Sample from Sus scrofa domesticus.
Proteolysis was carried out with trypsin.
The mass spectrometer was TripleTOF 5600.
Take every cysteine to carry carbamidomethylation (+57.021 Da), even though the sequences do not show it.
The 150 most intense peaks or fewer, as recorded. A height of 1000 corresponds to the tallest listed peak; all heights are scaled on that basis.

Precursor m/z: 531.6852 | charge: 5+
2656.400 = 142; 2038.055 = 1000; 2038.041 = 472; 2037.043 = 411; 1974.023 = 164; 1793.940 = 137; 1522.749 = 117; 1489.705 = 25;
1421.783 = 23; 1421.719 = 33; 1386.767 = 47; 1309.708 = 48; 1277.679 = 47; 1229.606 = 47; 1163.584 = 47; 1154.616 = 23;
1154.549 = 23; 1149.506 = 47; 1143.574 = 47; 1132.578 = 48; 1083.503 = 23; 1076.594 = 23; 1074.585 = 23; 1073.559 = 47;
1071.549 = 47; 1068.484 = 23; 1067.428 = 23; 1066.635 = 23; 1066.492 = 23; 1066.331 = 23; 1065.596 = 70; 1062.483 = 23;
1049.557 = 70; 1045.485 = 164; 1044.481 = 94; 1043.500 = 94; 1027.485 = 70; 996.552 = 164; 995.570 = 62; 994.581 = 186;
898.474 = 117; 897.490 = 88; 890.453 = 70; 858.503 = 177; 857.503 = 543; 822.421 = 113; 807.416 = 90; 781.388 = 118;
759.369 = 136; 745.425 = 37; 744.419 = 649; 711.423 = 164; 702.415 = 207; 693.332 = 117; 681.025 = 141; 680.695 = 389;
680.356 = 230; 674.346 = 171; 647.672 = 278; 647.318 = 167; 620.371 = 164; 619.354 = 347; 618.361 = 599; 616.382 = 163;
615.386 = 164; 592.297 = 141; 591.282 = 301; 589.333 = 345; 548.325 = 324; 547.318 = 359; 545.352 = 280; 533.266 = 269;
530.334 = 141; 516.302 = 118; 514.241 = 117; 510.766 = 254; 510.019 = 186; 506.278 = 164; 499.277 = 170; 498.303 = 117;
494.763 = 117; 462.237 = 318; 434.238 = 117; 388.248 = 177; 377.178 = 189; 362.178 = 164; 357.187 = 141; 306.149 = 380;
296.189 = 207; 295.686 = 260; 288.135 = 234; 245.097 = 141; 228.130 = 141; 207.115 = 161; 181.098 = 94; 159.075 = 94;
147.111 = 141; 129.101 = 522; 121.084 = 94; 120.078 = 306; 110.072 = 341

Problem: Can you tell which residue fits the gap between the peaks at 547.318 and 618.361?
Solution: Observed 71.043, residue mass 71.037, matched to alanine (A).

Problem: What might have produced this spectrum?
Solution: LKASFAPM[Oxidation]EDKLNQAHIEVQQLK
How sure: very strong

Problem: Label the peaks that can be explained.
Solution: 147.111 y1, 388.248 y3, 516.302 y4, 615.386 y5, 744.419 y6, 857.503 y7, 994.581 y8, 1065.596 y9, 647.318 y16(3+), 2037.043 y17, 781.388 y20(3+), 547.318 b5, 618.361 b6, 674.346 b12(2+), 129.101 y1-H2O, 498.303 y4-H2O, 499.277 y4-NH3, 822.421 b15-NH3(2+), 890.453 b16-H2O(2+), 377.178 internal ASFA, 434.238 internal KASF, 110.072 immonium H, 120.078 immonium F, 745.425 y6+i, 858.503 y7+i, 2038.041 y17+i

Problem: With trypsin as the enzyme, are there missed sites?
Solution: It contains 2, located after K2 and K11.